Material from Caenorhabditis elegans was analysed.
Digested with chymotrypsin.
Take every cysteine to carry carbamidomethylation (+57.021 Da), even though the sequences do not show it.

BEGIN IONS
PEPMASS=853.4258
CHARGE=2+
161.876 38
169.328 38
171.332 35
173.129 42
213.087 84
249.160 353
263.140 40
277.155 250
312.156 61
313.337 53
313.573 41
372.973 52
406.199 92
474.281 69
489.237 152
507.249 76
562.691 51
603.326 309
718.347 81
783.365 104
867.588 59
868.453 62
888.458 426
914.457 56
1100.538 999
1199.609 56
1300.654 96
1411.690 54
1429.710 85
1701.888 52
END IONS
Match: YLETVPDGIDERIW 99%
Calculated monoisotopic mass: 1704.8359 Da
Backbone bonds with an ion: 8 of 13
From protein: Nucleoporin Nup54 alpha-helical domain-containing protein (npp-1, Q9U3B9)
Position in protein: 438-451
Stretches of unproven order: Y1-L2, P6-D7, G8-I9, R12-W14
What each peak is:
ion	m/z
PD internal	213.087
a2+	249.160
b2+	277.155
VPD internal	312.156
b3+	406.199
y3+	474.281
b4-H2O+	489.237
b4+	507.249
y4+	603.326
y5+	718.347
y7+	888.458
y9+	1100.538
y10+	1199.609
y11+	1300.654
y12-H2O+	1411.690
y12+	1429.710